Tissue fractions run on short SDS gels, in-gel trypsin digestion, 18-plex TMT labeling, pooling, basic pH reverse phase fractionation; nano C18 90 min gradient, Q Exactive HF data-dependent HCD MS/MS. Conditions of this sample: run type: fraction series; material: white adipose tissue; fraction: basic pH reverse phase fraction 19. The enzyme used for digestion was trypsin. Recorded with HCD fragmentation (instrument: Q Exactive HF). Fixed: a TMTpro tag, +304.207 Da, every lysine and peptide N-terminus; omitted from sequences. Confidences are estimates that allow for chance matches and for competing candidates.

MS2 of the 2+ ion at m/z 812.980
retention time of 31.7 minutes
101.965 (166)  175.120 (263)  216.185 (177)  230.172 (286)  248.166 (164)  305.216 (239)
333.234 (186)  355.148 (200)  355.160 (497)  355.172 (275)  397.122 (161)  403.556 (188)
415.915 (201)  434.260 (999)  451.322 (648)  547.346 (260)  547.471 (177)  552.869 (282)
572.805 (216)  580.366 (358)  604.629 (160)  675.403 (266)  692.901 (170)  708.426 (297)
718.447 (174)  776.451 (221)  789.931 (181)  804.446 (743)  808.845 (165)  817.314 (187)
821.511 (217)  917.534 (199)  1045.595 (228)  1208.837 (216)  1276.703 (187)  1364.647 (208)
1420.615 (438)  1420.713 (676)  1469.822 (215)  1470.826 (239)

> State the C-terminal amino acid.
Lysine (K).

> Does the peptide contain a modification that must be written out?
Negative.

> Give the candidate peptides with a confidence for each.
ELQELQEK (confidence 99%)

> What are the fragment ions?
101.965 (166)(unassigned)  175.120 (263)(unassigned)  216.185 (177)(unassigned)  230.172 (286)(unassigned)  248.166 (164)(unassigned)  305.216 (239)(intact tag)
333.234 (186)(unassigned)  355.148 (200)(unassigned)  355.160 (497)(unassigned)  355.172 (275)(unassigned)  397.122 (161)(unassigned)  403.556 (188)(unassigned)
415.915 (201)(unassigned)  434.260 (999)(b1)  451.322 (648)(y1)  547.346 (260)(b2)  547.471 (177)(unassigned)  552.869 (282)(unassigned)
572.805 (216)(unassigned)  580.366 (358)(y2)  604.629 (160)(unassigned)  675.403 (266)(b3)  692.901 (170)(unassigned)  708.426 (297)(y3)
718.447 (174)(unassigned)  776.451 (221)(a4)  789.931 (181)(unassigned)  804.446 (743)(b4)  808.845 (165)(unassigned)  817.314 (187)(unassigned)
821.511 (217)(y4)  917.534 (199)(b5)  1045.595 (228)(b6)  1208.837 (216)(unassigned)  1276.703 (187)(unassigned)  1364.647 (208)(unassigned)
1420.615 (438)(unassigned)  1420.713 (676)(unassigned)  1469.822 (215)(unassigned)  1470.826 (239)(unassigned)

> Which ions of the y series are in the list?
y1, y2, y3 and y4.

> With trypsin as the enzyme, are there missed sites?
There are none.